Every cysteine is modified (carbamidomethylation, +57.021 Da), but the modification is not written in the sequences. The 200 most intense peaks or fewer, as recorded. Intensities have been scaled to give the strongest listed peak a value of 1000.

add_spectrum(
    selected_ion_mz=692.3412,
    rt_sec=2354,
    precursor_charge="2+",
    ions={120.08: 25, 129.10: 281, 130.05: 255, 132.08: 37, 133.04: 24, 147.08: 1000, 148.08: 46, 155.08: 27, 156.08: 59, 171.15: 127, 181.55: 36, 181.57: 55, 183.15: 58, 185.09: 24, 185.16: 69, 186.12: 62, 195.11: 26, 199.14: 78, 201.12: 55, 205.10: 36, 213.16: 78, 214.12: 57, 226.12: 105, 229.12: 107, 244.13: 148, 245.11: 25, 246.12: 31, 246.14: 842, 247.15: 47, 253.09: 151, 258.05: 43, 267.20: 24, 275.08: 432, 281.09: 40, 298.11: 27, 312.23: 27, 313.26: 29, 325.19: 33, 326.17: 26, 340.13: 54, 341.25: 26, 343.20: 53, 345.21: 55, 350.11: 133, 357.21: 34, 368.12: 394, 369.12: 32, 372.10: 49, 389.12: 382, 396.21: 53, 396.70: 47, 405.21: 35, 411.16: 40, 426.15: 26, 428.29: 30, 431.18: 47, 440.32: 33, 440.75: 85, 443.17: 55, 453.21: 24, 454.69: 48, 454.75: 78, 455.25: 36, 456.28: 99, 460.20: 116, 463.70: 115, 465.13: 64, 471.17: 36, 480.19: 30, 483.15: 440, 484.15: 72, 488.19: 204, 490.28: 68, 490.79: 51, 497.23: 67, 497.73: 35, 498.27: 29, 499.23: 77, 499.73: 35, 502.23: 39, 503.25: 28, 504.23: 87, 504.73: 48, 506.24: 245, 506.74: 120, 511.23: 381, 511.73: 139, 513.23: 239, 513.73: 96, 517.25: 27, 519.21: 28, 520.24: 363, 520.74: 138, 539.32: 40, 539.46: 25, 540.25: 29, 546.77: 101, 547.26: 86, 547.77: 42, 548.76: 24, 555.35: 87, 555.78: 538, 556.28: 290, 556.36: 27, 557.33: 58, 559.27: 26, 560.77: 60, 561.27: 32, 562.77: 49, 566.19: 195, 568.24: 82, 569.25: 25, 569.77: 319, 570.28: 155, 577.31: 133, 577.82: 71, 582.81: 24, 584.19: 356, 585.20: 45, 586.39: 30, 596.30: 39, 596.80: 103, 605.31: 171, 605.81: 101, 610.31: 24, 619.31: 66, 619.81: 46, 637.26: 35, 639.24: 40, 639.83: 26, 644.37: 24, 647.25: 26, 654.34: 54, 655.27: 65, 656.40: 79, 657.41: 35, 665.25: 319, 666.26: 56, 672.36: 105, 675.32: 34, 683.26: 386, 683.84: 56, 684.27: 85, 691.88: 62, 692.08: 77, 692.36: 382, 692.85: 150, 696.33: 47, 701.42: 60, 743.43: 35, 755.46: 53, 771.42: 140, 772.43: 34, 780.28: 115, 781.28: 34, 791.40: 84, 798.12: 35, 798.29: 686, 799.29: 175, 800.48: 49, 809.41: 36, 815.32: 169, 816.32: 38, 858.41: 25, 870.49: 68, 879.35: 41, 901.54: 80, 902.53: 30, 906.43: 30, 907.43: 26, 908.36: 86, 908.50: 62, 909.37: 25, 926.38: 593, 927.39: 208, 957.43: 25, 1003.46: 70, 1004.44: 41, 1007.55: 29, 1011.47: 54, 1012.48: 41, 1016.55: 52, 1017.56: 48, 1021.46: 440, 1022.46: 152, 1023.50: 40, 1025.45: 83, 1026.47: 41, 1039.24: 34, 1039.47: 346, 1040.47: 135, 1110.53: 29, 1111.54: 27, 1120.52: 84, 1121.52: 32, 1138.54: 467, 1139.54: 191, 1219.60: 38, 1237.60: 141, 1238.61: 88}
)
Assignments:
147.08  y1
246.14  y2
345.21  y3
586.39  y5
701.42  y6
901.54  y8
1016.55  y9
577.31  y10^2+
368.12  b3
483.15  b4
584.19  b5
683.26  b6
798.29  b7
926.38  b8
463.70  b8^2+
1039.47  b9
520.24  b9^2+
1138.54  b10
569.77  b10^2+
1237.60  b11
619.31  b11^2+
130.05  y1-NH3
229.12  y2-NH3
350.11  b3-H2O
465.13  b4-H2O
566.19  b5-H2O
665.25  b6-H2O
780.28  b7-H2O
454.69  b8-H2O^2+
1021.46  b9-H2O
511.23  b9-H2O^2+
1120.52  b10-H2O
560.77  b10-H2O^2+
1219.60  b11-H2O
340.13  a3
655.27  a6
1011.47  a9
171.15  int. VV-CO
185.16  int. IV-CO
199.14  int. VV
201.12  int. TV
213.16  int. IV
244.13  int. DK
253.09  int. DH
312.23  int. IVV
341.25  int. KIV
343.20  int. VDK
357.21  int. DKI
431.18  int. DTVD
440.32  int. KIVV
453.21  int. HDTV
456.28  int. VDKI
148.08  y1 M+1
247.15  y2 M+1
369.12  b3 M+1
484.15  b4 M+1
511.73  b9-H2O^2+ M+1
520.74  b9^2+ M+1
561.27  b10-H2O^2+ M+1
570.28  b10^2+ M+1
577.82  y10^2+ M+1
585.20  b5 M+1
619.81  b11^2+ M+1
666.26  b6-H2O M+1
684.27  b6 M+1
781.28  b7-H2O M+1
799.29  b7 M+1
927.39  b8 M+1
1012.48  a9 M+1
1017.56  y9 M+1
1022.46  b9-H2O M+1
1040.47  b9 M+1
1121.52  b10-H2O M+1
1139.54  b10 M+1
1238.61  b11 M+1
Potential peptides:
- DDHDTVDKIVVQ | secure, 99%
PTMs: none
Calculated mass: 1382.6678 Da
Error: +0.1 ppm
Explained intensity: 58%
Protein: Heterogeneous nuclear ribonucleoprotein A3 (HNRNPA3, P51991)
Location: 175-186

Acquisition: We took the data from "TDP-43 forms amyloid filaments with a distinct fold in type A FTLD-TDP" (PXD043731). Taxonomy: Homo sapiens. The sample was digested using chymotrypsin. Mass spectrometer Orbitrap Eclipse, fragmentation HCD.